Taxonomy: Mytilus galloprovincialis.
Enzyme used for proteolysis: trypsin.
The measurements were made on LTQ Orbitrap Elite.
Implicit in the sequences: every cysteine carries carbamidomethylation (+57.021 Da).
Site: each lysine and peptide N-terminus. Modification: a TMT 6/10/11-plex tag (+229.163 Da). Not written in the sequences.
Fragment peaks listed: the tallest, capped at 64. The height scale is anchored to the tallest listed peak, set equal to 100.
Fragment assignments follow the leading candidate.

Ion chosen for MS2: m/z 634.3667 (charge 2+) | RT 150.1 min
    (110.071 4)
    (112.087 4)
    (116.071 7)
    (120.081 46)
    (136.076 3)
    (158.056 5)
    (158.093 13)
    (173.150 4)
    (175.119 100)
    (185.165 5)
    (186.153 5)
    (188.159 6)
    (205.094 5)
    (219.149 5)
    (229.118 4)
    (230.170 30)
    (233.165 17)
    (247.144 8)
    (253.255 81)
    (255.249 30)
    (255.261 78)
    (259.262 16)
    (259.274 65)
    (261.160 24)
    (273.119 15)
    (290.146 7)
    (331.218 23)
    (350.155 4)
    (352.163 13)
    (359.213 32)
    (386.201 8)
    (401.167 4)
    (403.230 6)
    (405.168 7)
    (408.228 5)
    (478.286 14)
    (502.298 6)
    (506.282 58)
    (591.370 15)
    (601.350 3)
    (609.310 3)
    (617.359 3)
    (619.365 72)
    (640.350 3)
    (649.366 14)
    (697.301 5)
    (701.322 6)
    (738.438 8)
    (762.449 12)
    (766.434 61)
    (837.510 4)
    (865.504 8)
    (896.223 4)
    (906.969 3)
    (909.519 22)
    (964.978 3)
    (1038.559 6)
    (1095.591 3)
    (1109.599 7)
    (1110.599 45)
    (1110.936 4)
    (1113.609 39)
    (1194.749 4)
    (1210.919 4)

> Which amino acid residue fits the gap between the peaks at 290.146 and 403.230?
It works out to 113.084, which fits leucine or isoleucine (L/I) (residue mass 113.084).

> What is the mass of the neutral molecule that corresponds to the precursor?
1266.719 Da, the result of (m/z minus 1.00728) times 2.

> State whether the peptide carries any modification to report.
No.

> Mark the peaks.
175.119 is y1 | 290.146 is y2 | 403.230 is y3 | 502.298 is y4 | 649.366 is y5 | 762.449 is y6 | 909.519 is y7 | 359.213 is b1 | 506.282 is b2 | 619.365 is b3 | 766.434 is b4 | 865.504 is b5 | 158.093 is y1-NH3 | 273.119 is y2-NH3 | 386.201 is y3-NH3 | 601.350 is b3-H2O | 331.218 is a1 | 478.286 is a2 | 591.370 is a3 | 738.438 is a4 | 837.510 is a5 | 219.149 is internal-FV-CO | 229.118 is internal-ID | 233.165 is internal-FI-CO | 247.144 is internal-FV | 261.160 is internal-FI | 408.228 is internal-FIF | 112.087 is imm. R-NH3 | 120.081 is imm. F | 230.170 is cleaved tag

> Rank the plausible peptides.
EFIFVIDR [near certain, 99%]

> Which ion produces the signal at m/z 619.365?
m/z 619.365 represents b3, namely the first 3 residues (EFI), charge 1+.